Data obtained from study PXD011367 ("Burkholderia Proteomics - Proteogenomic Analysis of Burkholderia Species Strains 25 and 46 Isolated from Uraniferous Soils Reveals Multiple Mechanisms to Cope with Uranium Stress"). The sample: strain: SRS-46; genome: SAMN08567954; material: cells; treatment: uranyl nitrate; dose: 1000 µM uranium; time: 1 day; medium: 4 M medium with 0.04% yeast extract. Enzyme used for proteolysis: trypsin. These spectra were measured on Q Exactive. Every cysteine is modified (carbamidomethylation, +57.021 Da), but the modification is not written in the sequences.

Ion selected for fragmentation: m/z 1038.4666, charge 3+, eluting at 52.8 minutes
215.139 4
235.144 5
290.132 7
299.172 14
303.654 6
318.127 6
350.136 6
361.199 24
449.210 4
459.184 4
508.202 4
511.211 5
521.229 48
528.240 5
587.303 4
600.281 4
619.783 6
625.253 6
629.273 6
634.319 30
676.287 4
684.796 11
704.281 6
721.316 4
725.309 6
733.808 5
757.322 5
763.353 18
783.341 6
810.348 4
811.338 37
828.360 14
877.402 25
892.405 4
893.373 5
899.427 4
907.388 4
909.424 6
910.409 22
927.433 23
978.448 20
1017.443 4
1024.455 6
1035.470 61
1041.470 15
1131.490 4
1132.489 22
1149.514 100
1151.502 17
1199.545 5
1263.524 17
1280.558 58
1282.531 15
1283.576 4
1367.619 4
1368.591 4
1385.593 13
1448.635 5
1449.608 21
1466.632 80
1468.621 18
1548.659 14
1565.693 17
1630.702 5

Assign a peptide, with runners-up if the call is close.
QAVNDNWVNGTGEYVWMNGTNELCWR (0.99)

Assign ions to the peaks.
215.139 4 n/a
235.144 5 n/a
290.132 7 int. WM-CO
299.172 14 b3
303.654 6 n/a
318.127 6 int. WM
350.136 6 int. GEY
361.199 24 y2
449.210 4 n/a
459.184 4 n/a
508.202 4 n/a
511.211 5 b5-NH3
521.229 48 y3
528.240 5 b5
587.303 4 n/a
600.281 4 n/a
619.783 6 n/a
625.253 6 b6-NH3
629.273 6 n/a
634.319 30 y4
676.287 4 n/a
684.796 11 n/a
704.281 6 n/a
721.316 4 n/a
725.309 6 y11-NH3^2+
733.808 5 y11^2+
757.322 5 n/a
763.353 18 y5
783.341 6 y12^2+
810.348 4 b7-H2O
811.338 37 b7-NH3
828.360 14 b7
877.402 25 y6
892.405 4 n/a
893.373 5 n/a
899.427 4 n/a
907.388 4 n/a
909.424 6 b8-H2O
910.409 22 b8-NH3
927.433 23 b8
978.448 20 y7
1017.443 4 y8-H2O
1024.455 6 b9-NH3
1035.470 61 y8
1041.470 15 b9
1131.490 4 y9-H2O
1132.489 22 y9-NH3
1149.514 100 y9
1151.502 17 n/a
1199.545 5 b11
1263.524 17 y10-NH3
1280.558 58 y10
1282.531 15 n/a
1283.576 4 n/a
1367.619 4 b13-H2O
1368.591 4 b13-NH3
1385.593 13 b13
1448.635 5 y11-H2O
1449.608 21 y11-NH3
1466.632 80 y11
1468.621 18 n/a
1548.659 14 b14
1565.693 17 y12
1630.702 5 b15-NH3

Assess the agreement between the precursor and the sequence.
Compared with the calculated m/z (1038.4591), the error amounts to +7.2 ppm.

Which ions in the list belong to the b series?
b3, b5, b7, b8, b9, b11, b13 and b14.

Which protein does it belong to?
Uncharacterized protein (WI38_05870, A0A103CX50, Burkholderia ubonensis), residues 30 to 55 (shared; other genes: 3).

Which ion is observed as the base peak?
The signal at m/z 1149.514 is annotated y9: the last 9 residues (NGTNELCWR), charge 1+.